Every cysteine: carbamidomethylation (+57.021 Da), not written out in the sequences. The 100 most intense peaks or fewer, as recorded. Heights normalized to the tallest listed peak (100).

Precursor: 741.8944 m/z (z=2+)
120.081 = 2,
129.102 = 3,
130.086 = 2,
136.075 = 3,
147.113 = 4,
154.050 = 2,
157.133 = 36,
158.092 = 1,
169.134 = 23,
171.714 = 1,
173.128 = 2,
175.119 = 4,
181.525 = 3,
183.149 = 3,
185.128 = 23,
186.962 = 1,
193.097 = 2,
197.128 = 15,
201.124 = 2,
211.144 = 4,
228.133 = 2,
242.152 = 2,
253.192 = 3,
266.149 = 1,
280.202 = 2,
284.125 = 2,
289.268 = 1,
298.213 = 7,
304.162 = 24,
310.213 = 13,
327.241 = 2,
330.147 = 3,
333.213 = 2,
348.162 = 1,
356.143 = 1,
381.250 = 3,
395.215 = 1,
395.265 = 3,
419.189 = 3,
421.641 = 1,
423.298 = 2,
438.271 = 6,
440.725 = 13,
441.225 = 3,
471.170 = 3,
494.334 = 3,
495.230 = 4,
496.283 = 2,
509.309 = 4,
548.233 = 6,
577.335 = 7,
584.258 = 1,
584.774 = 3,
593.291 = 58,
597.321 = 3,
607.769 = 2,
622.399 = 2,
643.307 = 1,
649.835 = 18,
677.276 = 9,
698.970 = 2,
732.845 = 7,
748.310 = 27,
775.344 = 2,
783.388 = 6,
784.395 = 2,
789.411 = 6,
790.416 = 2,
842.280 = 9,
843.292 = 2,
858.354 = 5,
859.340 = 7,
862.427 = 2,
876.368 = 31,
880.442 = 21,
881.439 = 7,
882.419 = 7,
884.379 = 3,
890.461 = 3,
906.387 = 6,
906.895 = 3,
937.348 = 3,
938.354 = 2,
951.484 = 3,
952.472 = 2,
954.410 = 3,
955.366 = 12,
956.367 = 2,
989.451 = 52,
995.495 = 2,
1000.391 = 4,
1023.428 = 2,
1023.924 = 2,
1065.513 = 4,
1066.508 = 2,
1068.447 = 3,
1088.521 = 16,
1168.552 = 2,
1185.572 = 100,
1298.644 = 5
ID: AILPVLQAEEDER, probability 99%
Mods: none | Calculated mass: 1481.7726 Da | Precursor mass error: +1.1 ppm | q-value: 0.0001 | Taxon: Pisum sativum
Peak identities: 1185.572 = y10, 593.291 = y10++, 989.451 = y8, 157.133 = a2, 876.368 = y7, 748.310 = y6, 304.162 = y2, 185.128 = b2, 169.134 = internal-PV-CO, 649.835 = y11++, 1088.521 = y9, 197.128 = internal-PV, 310.213 = internal-LPV, 677.276 = y5, 298.213 = b3, 859.340 = y7-NH3, 548.233 = y4, 438.271 = internal-PVLQ, 858.354 = y7-H2O, 175.119 = y1, 509.309 = internal-PVLQA, 211.144 = internal-LP, 495.230 = y8++, 494.334 = b5, 183.149 = internal-LP-CO, 584.774 = y10-NH3++, 395.265 = b4, 419.189 = y3, 1168.552 = y10-NH3, 242.152 = internal-LQ, 423.298 = internal-ILPV, 280.202 = b3-H2O, 158.092 = y1-NH3
Probably co-isolated: GYPPVEGM[+15.9949]EEDITPDPYGIK (3+, m/z 741.68): 147.113 = y1, 577.335 = y5, 643.307 = b6, 789.411 = y7, 890.461 = y8

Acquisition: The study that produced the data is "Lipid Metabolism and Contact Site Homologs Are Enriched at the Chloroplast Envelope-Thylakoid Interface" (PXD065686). In terms of species, the sample is from Lathyrus oleraceus. Conditions of this sample: material: chloroplast membrane fraction; extract: sucrose gradient membrane fraction, in-gel tryptic digest. The digestion used trypsin. Note that the instrument was Orbitrap Eclipse.